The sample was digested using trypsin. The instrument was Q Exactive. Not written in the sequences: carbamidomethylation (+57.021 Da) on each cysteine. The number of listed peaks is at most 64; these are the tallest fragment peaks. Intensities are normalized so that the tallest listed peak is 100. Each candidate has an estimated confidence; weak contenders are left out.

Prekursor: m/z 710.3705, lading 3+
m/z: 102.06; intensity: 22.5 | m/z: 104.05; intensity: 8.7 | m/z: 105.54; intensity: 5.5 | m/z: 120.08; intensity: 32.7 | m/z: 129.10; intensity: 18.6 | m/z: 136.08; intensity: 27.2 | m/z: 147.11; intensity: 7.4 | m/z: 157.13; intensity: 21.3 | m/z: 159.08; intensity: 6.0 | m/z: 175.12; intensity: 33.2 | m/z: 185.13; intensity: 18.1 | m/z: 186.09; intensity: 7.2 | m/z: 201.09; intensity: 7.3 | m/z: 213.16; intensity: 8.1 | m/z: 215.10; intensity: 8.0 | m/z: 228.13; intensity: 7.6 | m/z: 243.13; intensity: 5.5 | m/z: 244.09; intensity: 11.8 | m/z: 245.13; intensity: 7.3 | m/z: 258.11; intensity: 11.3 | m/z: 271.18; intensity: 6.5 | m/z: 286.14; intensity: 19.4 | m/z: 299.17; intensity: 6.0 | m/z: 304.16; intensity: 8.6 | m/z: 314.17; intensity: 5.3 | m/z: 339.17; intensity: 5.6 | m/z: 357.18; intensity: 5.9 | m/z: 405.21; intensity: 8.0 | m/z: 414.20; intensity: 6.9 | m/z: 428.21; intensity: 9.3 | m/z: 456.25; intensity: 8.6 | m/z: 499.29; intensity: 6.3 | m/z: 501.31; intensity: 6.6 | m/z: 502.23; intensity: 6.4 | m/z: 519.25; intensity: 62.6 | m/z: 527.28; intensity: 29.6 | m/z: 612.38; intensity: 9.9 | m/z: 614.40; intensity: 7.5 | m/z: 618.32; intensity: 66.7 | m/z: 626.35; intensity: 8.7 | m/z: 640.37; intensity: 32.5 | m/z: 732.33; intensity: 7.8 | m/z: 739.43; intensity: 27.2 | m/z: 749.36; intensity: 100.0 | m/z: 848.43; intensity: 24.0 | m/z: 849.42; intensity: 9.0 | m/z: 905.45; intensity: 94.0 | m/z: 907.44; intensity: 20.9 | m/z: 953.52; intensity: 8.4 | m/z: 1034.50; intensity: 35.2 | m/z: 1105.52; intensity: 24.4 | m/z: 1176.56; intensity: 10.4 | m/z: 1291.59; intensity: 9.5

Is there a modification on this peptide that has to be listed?
None.

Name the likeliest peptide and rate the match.
IADGAVLVVDAAEGVMVNTER
Match confidence: 0.99
Other contenders: nothing close

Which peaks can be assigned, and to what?
y1 +R at 175.12, y2 +E at 304.16, y3 +T at 405.21, y4 +N at 519.25, y5 +V at 618.32, y6 +M at 749.36, y7 +V at 848.43, y8 +G at 905.45, y9 +E at 1034.50, y10 +A at 1105.52, y11 +A at 1176.56, y12 +D at 1291.59, b2 +IA at 185.13, b4 +DG at 357.18, b5 +A at 428.21, b6 +V at 527.28, b7 +L at 640.37, b8 +V at 739.43, b10 +VD at 953.52, y4-17 at 502.23, y6-17 at 732.33, b4-18 at 339.17, a2 at 157.13, a6 at 499.29, internal-AE at 201.09, internal-VL at 213.16, internal-VD at 215.10, internal-GAV at 228.13, internal-ADG at 244.09, internal-DAA at 258.11, internal-VDA at 286.14, internal-VVD at 314.17, immonium E at 102.06, immonium M at 104.05

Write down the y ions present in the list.
y1, y2, y3, y4, y5, y6, y7, y8, y9, y10, y11 and y12.

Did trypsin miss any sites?
No missed sites.